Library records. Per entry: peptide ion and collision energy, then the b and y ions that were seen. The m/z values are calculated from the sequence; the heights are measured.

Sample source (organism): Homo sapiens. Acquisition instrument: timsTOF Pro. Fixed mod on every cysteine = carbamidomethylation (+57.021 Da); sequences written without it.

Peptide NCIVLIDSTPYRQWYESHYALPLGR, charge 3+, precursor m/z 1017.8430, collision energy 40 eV
(388.165 55) b3
(487.233 100) b4
(600.317 19) b5
(626.398 65) y6
(713.401 25) b6
(789.462 8) y7
(810.402 32) y13^2
(926.521 52) y8
(1016.508 35) b9
(1018.510 52) y16^2
(1019.988 46) b16^2
(1113.561 59) b10
(1132.034 5) b18^2
(1170.064 38) y19^2
(1213.565 13) b19^2

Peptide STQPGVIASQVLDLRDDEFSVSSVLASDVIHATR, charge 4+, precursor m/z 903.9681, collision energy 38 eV
(414.198 59) b4
(570.288 37) b6
(597.347 53) y5
(683.372 49) b7
(811.442 57) y7
(898.463 44) b17^2
(898.474 21) y8
(969.500 63) b10
(969.511 100) y9
(1068.568 71) b11
(1216.606 45) y22^2

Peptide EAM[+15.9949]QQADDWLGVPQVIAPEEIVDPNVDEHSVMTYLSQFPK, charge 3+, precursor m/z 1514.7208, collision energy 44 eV
(476.181 76) b4
(604.240 100) b5
(790.304 80) b7
(996.480 80) y17^2
(1091.410 63) b9
(1360.584 74) b12
(1373.157 82) y24^2
(1591.789 40) y28^2

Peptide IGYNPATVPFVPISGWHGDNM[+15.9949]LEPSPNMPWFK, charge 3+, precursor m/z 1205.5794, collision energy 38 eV
(448.219 62) b4
(545.272 53) b5
(577.313 100) y4
(717.357 58) b7
(816.425 22) b8
(861.387 88) y14^2
(1103.534 33) y9
(1159.615 64) b11
(1345.661 33) y11

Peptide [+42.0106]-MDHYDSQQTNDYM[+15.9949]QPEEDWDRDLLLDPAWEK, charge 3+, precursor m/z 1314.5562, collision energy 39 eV
(589.208 60) b4
(630.325 100) y5
(745.352 52) y6
(828.923 80) y13^2
(919.325 29) b7
(1340.597 56) y21^2
(1656.672 71) b26^2